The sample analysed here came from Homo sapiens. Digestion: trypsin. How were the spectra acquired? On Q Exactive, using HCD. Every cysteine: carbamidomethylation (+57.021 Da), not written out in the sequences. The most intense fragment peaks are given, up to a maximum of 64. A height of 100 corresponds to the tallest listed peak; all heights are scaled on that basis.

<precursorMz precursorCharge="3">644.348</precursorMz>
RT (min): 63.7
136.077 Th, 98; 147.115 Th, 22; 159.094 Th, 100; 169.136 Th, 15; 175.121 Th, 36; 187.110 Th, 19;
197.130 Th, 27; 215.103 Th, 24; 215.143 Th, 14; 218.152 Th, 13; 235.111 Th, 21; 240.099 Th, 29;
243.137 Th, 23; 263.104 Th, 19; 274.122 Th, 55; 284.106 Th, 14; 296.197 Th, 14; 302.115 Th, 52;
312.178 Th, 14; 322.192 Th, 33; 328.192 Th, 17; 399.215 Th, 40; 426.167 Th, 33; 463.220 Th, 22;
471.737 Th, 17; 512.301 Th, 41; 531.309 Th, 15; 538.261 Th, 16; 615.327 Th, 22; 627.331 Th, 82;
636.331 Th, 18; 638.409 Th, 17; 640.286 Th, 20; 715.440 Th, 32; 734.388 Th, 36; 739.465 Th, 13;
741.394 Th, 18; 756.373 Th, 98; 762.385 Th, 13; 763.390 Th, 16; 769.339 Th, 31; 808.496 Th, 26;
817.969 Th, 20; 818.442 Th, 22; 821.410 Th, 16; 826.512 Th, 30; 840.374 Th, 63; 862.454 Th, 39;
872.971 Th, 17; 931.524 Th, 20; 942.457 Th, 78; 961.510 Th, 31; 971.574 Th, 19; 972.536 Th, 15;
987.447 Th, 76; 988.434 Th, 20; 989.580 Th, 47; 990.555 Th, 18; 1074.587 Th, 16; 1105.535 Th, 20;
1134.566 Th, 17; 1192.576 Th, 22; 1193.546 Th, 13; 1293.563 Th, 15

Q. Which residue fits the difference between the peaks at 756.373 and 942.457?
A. The observed gap, 186.084, agrees with the residue mass of tryptophan (W), 186.079.

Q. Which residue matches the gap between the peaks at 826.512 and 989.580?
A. The gap is 163.068, which matches tyrosine (Y), residue mass 163.063.

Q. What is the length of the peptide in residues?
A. Its length is 16 residues.

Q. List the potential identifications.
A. KPVVTLTSYWEDISHR
P(correct): 0.99

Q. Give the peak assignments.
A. 175.121 y1+ | 312.178 y2+ | 399.215 y3+ | 512.301 y4+ | 627.331 y5+ | 756.373 y6+ | 942.457 y7+ | 471.737 y7++ | 1105.535 y8+ | 826.512 b8+ | 989.580 b9+ | 463.220 y7-NH3++ | 808.496 b8-H2O+ | 971.574 b9-H2O+ | 169.136 int PV-CO | 197.130 int PV | 215.143 int TL | 136.077 imm(Y) | 159.094 imm(W)

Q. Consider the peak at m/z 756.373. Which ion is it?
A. Ion: y6+. m/z: 756.373. Corresponds to the last 6 residues (EDISHR), charge 1+.

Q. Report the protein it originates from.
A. Myoferlin (MYOF, Q9NZM1), residues 638 to 653.

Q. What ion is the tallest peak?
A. m/z: 159.094 | Ion: imm(W) | Description: the immonium ion of tryptophan

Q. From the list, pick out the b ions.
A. b8 and b9.